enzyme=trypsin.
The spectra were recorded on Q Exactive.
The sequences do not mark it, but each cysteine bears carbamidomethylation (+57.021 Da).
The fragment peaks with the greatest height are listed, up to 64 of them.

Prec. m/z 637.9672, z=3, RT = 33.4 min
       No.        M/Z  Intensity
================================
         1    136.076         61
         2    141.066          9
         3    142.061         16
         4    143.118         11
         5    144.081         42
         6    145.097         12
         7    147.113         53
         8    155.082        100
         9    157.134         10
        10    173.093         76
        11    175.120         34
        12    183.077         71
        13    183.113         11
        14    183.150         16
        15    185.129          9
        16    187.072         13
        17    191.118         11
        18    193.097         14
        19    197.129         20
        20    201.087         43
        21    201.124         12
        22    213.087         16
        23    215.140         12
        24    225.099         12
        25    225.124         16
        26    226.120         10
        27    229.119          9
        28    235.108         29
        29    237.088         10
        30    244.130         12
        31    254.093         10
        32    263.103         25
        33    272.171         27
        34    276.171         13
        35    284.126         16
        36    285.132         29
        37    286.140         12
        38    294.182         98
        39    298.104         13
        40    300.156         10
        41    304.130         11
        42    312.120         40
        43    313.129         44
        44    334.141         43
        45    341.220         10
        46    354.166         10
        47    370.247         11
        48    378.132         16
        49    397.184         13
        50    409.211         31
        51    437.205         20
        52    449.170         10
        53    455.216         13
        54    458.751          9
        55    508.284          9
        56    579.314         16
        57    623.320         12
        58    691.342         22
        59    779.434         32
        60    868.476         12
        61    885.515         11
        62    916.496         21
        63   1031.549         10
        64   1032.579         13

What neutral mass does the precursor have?
(m/z − 1.00728) × 3 = 1910.880 Da.

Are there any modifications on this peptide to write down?
Nope.

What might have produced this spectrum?
EAEADFDAFHSIAVDFK
Match probability: 99%
Not ruled out: -

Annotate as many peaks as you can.
y1: 147.113
y2: 294.182
y3: 409.211
y4: 508.284
y5: 579.314
y7: 779.434
y8: 916.496
y8²⁺: 458.751
b2: 201.087
y2-H2O: 276.171
b2-H2O: 183.077
b3-H2O: 312.120
a2: 173.093
internal AVD: 286.140
internal ADF: 334.141
internal DFD: 378.132
internal ADFD: 449.170